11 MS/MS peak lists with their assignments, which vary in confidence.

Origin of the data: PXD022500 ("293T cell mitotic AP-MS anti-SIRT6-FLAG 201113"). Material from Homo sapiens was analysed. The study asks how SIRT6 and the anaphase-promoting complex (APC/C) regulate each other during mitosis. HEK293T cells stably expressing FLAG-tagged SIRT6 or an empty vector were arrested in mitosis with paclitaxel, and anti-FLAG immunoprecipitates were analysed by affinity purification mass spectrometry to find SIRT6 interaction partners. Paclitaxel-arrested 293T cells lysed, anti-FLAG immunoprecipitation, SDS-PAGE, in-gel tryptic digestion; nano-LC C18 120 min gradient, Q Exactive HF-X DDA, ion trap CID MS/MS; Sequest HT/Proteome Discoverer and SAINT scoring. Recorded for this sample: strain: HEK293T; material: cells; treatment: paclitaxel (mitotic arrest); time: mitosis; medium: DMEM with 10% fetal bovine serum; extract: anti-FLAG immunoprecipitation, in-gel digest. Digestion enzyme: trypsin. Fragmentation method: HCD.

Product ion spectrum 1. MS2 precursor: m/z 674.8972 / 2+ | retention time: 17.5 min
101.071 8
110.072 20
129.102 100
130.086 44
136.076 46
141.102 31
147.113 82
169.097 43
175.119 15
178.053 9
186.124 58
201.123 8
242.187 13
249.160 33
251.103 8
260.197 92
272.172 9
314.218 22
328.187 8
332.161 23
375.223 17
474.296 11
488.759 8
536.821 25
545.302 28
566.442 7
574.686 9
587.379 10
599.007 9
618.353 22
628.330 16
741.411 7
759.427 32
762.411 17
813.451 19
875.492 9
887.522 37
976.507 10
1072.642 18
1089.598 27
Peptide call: IYK(+57.02)KGDIVDIK
ID confidence: 75%
Peak identities: y1-H2O at 129.10; y2 at 260.20; y1 at 147.11; int KG at 186.12; Y immonium at 136.08; y1-NH3 at 130.09; y8 at 887.52; a2 at 249.16; y7 at 759.43; b9++ at 545.30; b9 at 1089.60; y9++ at 536.82; int K(+57.02)K at 314.22; y10++ at 618.35; y9 at 1072.64; b6 at 762.41; y3 at 375.22; y2-H2O at 242.19; y4 at 474.30; y5 at 587.38; b7 at 875.49; int DIV at 328.19; y7-H2O at 741.41

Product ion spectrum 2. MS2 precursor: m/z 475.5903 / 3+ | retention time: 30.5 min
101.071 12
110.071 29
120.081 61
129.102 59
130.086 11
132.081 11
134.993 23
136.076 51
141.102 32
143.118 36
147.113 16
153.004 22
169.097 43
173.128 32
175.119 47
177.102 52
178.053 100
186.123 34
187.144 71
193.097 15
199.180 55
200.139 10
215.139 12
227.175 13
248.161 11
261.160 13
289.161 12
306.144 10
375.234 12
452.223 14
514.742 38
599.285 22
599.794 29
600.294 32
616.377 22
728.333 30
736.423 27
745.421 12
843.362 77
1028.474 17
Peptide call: IIGLK(+57.02)DEFYNR
ID confidence: 90%
PTMs: carbamidomethylation on K5; Share of listed intensity explained: 41%; Backbone bonds with an ion: 8 of 10
Peak identities: y6 at 843.36; F immonium at 120.08; a2 at 199.18; Y immonium at 136.08; y1 at 175.12; y7++ at 514.74; y9++ isotope at 600.29; y5 at 728.33; y9++ at 599.79; y4 at 599.29; y7 at 1028.47; y3 at 452.22; b2 at 227.18; y2 at 289.16

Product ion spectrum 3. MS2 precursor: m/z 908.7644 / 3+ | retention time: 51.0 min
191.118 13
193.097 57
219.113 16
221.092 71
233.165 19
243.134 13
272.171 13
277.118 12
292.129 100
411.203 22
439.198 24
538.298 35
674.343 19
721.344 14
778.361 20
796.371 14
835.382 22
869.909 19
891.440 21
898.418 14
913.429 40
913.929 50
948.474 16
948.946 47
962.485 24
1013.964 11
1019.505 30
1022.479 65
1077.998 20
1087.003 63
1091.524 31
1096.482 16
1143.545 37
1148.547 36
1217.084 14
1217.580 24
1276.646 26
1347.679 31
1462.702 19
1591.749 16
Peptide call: GYAFIEFASFEDAKEALNSC(+57.02)NK(+57.02)R
ID confidence: 65%
Peak identities: b3 at 292.13; b2 at 221.09; y17++ at 1022.48; y18++ at 1087.00; a2 at 193.10; y15++ isotope at 913.93; y16++ at 948.95; y15++ at 913.43; y19++ at 1143.55; y9 at 1148.55; y11 at 1347.68; y8 at 1019.51; y10 at 1276.65; y20++ isotope at 1217.58; b4 at 439.20; a4 at 411.20; y6 at 835.38; y18-H2O++ at 1078.00; y12 at 1462.70; y11++ at 674.34; y14++ at 869.91; y13 at 1591.75; int AF at 219.11; y7 at 948.47; y5 at 721.34; y20++ at 1217.08; y13++ at 796.37; int AF-CO at 191.12; int IE at 243.13; int EF at 277.12; y17-NH3++ at 1013.96

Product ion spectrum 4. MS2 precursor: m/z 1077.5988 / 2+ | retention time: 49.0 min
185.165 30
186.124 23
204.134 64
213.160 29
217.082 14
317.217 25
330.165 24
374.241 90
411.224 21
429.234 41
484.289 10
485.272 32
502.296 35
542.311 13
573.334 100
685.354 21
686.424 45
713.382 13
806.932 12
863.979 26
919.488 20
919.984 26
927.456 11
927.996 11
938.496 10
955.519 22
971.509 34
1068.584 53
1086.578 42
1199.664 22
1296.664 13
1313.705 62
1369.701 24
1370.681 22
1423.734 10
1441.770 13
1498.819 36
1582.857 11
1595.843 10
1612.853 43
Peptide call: VISELNGKNIED(+57.02)VIAQGIGK
ID confidence: 45%
Alternatives: VISELNGKNIE(+57.02)DVIAQGIGK - 30%
These differ only in where the modification sits.
Peak identities, taking the likeliest candidate: y6 at 573.33; y4 at 374.24; y2 at 204.13; y12 at 1313.71; b10 at 1068.58; y7 at 686.42; y15 at 1612.85; y10 at 1086.58; b4 at 429.23; y14 at 1498.82; y5 at 502.30; y18++ at 971.51; y5-NH3 at 485.27; a2 at 185.17; b2 at 213.16; b17++ isotope at 919.98; y3 at 317.22; int ISE at 330.17; b12 at 1369.70; y2-H2O at 186.12; y11 at 1199.66; b9 at 955.52; b4-H2O at 411.22; b12++ at 685.35; b17++ at 919.49; int SE at 217.08; b7 at 713.38; y12-NH3 at 1296.66; b5 at 542.31; y15++ at 806.93; y17++ at 928.00; y15-NH3 at 1595.84; b9-NH3 at 938.50

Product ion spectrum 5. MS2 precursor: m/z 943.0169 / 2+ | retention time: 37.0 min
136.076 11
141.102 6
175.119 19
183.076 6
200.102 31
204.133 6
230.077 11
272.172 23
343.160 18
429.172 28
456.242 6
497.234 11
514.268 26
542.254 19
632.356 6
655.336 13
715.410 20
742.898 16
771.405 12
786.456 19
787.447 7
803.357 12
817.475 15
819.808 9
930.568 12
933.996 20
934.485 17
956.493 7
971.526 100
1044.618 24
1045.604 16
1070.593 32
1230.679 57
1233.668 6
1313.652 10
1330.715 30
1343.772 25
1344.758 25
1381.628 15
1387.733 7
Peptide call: AQNDLIWNIK(+57.02)DELKK
ID confidence: 60%
Alternatives: AQNDLIWNIKDELKK(+57.02) - 5%
These differ only in where the modification sits.
Peak identities, taking the likeliest candidate: y9 at 1230.68; b2 at 200.10; b4 at 429.17; y10 at 1343.77; y8 at 1044.62; precursor-H2O++ at 934.00; b5 at 542.25; y12++ at 786.46; int NDL at 343.16; precursor-NH3++ at 934.49; y6 at 817.48; b6 at 655.34; y7 at 930.57; y5 at 632.36; b2-NH3 at 183.08; int NDLI at 456.24

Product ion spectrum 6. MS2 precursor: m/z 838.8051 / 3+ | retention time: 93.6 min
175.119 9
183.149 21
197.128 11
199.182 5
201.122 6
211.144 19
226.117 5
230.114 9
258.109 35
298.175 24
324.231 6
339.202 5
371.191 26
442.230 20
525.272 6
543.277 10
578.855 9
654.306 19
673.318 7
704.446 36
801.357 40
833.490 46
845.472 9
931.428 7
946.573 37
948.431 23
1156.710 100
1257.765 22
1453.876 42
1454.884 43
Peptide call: (+57.02)-AELATEEFLPVTPILEGFVILR
ID confidence: 70%
Alternatives: AE(+57.02)LATEEFLPVTPILEGFVILR - 5%
These differ only in where the modification sits.
Peak identities, taking the likeliest candidate: y10 at 1156.71; y7 at 833.49; y13 isotope at 1454.88; y13 at 1453.88; b7 at 801.36; y8 at 946.57; y6 at 704.45; b2 at 258.11; b3 at 371.19; int PVT at 298.18; b8 at 948.43; y11 at 1257.77; int LP-CO at 183.15; b4 at 442.23; int LP at 211.14; b6-H2O at 654.31; int PV at 197.13; b5 at 543.28; y10++ at 578.86; y1 at 175.12; a2 at 230.11; int VT at 201.12; b5-H2O at 525.27; int PIL at 324.23

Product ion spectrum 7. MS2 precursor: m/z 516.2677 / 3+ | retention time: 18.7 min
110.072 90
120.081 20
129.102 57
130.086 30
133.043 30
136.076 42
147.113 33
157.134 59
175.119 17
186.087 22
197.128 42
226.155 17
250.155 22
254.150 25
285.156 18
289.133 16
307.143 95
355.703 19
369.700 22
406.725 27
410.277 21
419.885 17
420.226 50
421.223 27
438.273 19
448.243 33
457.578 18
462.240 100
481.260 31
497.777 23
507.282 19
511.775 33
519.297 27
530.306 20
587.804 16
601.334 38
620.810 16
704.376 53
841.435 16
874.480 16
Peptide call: (+57.02)-ALMGLYHGQVLC(+57.02)K
ID confidence: 65%
Alternatives: ALM(+57.02)GLYHGQVLC(+57.02)K - 10%
These differ only in where the modification sits.
Peak identities, taking the likeliest candidate: y2 at 307.14; H immonium at 110.07; y1-H2O at 129.10; y6 at 704.38; y3 at 420.23; Y immonium at 136.08; y1 at 147.11; C(cam) immonium at 133.04; y1-NH3 at 130.09; y7++ at 421.22; y4 at 519.30; int GQV at 285.16; y7 at 841.44; y2-H2O at 289.13; y10++ at 587.80

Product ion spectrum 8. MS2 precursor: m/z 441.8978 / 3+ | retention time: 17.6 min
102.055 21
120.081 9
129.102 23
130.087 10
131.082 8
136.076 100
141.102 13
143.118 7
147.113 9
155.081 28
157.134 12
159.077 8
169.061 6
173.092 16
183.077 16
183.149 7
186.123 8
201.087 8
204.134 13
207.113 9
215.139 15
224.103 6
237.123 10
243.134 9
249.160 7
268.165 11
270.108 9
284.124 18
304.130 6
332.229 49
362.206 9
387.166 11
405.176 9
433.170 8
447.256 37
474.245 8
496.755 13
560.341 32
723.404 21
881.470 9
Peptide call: EAIEGTYIDK(+57.02)K
ID confidence: 70%
Peak identities: Y immonium at 136.08; y2 at 332.23; y3 at 447.26; y4 at 560.34; y1-H2O at 129.10; a1 at 102.06; y5 at 723.40; b2-H2O at 183.08; a2 at 173.09; int IE-CO at 215.14; y8-H2O++ at 496.76; y1-NH3 at 130.09; y5++ at 362.21; int IE at 243.13; y7 at 881.47; y1 at 147.11; int GT-CO at 131.08; int GT at 159.08; b2 at 201.09

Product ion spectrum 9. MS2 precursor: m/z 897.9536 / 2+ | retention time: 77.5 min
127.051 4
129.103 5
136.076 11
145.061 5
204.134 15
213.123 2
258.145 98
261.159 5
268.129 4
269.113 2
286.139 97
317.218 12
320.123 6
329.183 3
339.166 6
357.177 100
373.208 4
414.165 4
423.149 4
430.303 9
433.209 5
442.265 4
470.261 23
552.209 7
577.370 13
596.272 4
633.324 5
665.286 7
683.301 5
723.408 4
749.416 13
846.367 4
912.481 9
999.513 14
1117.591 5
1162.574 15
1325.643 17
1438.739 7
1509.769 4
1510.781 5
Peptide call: (+57.02)-DLAIYYSYGDFLLGK
ID confidence: 45%
Alternatives: D(+57.02)LAIYYSYGDFLLGK - 25%
These differ only in where the modification sits.
Peak identities, taking the likeliest candidate: b3 at 357.18; a2 at 258.15; b2 at 286.14; b4 at 470.26; y11 at 1325.64; y10 at 1162.57; y2 at 204.13; y9 at 999.51; y7 at 749.42; y5 at 577.37; y3 at 317.22; Y immonium at 136.08; y8 at 912.48; y4 at 430.30; y12 at 1438.74; b3-H2O at 339.17; int GDF at 320.12; a1 at 145.06; b5 at 633.32; y13 isotope at 1510.78; y1-H2O at 129.10; int GDFL at 433.21; int FL at 261.16; int SYGD at 423.15; a4 at 442.27; int YYS at 414.17; y13 at 1509.77; b2-H2O at 268.13; a3 at 329.18

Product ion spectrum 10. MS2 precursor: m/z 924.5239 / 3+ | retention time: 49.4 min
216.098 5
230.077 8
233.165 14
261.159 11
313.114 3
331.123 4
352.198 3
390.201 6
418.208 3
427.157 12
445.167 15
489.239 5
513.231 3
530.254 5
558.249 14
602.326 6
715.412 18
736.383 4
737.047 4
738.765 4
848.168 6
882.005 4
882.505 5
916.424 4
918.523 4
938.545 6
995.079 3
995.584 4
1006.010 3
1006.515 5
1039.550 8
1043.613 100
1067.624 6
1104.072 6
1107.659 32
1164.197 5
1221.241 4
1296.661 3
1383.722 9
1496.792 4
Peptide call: (+57.02)-GDTNIKPILQVINIRPITTGNSPPR
ID confidence: 40%
Peak identities: y19++ at 1043.61; y20++ at 1107.66; b4 at 445.17; b5 at 558.25; b4-H2O at 427.16; b2 at 230.08; y10 at 1039.55; y17++ at 938.55; y23+++ at 848.17; y21++ at 1164.20; int TN at 216.10; y16++ isotope at 882.51; a5 at 530.25; precursor-H2O+++ at 918.52; y18++ isotope at 995.58; y16++ at 882.01; b3 at 331.12; y22++ at 1221.24; y3-NH3 at 352.20; y18++ at 995.08; b3-H2O at 313.11

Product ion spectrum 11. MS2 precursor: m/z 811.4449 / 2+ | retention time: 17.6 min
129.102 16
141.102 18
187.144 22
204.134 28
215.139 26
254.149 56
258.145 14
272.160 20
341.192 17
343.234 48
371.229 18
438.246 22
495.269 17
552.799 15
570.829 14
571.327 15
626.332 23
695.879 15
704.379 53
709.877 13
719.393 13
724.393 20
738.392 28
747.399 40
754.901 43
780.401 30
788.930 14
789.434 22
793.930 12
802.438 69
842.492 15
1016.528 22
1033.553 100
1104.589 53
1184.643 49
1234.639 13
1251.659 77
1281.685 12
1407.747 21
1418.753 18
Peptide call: unknown